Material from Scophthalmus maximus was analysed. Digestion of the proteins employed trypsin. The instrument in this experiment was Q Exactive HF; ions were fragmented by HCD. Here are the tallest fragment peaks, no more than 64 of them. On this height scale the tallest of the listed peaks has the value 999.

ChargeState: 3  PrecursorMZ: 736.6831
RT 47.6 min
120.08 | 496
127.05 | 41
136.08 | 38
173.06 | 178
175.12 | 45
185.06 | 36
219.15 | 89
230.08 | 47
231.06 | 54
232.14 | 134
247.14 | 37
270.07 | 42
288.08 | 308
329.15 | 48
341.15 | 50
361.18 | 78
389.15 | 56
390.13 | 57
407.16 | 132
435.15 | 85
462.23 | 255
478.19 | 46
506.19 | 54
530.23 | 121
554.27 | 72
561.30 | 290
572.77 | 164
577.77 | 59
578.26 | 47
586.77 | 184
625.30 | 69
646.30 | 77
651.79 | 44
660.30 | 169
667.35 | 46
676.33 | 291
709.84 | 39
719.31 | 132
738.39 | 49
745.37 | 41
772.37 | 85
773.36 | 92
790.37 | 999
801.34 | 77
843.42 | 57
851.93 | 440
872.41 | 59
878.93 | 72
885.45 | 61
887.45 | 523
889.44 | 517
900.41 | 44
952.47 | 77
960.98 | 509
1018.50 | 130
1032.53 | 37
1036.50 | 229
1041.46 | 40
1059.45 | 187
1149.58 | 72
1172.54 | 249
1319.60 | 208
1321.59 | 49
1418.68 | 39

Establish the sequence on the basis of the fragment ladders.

Precursor record: m/z 736.6831 | charge 3+ | neutral mass 2207.027 Da.

y ladder as read from the C-terminus, with water plus a proton (19.018) as the base:
y1 175.12: +156.10 = R
y2 232.14: +57.02 = G
y3 361.18: +129.04 = E
y4 462.23: +101.05 = T
y5 561.30: +99.07 = V
y6 676.33: +115.03 = D
y7 790.37: +114.04 = N
y8 889.44: +99.07 = V
y9 1036.50: +147.06 = F
y10 1149.58: +113.08 = L/I
Subtract the last y ion from the whole peptide (MH+): 1058.45 = a stretch that the mass alone does not identify

Start at 1.007 (a proton) and follow the b series from the N-terminus:
b2 173.06: +172.05 = a gap that may be D + G (this step gives no order)
b3 288.08: +115.02 = D
b4 435.15: +147.07 = F
b5 506.19: +71.04 = A
b7 719.31: +213.12 = a gap that may be G + R, or N + V (this step gives no order)
b 1059.45: +340.14 = a stretch that the mass alone does not identify
b 1172.54: +113.09 = L/I
b 1319.60: +147.06 = F
b 1418.68: +99.08 = V

Sequence with mass gaps: {172.05}DFA{213.12}{340.14}LFVNDVTEGR. L is written for L/I.

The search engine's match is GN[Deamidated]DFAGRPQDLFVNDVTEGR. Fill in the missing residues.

172.05 = GN[Deamidated] (calculated 172.048)
213.12 = GR (calculated 213.123)
340.14 = PQD (calculated 340.138)
Calculated mass 2207.024 Da; observed 2207.027 Da.

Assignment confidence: high, 98%
Assigned peaks:
790.37  y7
887.45  y16^2
889.44  y8
960.98  y17^2
120.08  immonium F
851.93  y15^2
288.08  b3
676.33  y6
561.30  y5
462.23  y4
1172.54  b11
1036.50  y9
1319.60  b12
1059.45  b10
586.77  b11^2
173.06  b2
660.30  b12^2
232.14  y2
719.31  b7
407.16  a4
1018.50  y18^2
530.23  b10^2
219.15  internal FV-28
435.15  b4
361.18  y3
952.47  y17-17^2
878.93  y16-17^2
1149.58  y10
577.77  b11-18^2
872.41  y8-17
843.42  y15-17^2
231.06  internal N[Deamidated]D
506.19  b5
341.15  internal PQD
329.15  internal VND
230.08  internal ND
578.26  b11-17^2
175.12  y1
651.79  b12-17^2
270.07  b3-18
745.37  y13^2
1418.68  b13
709.84  b13^2
247.14  internal FV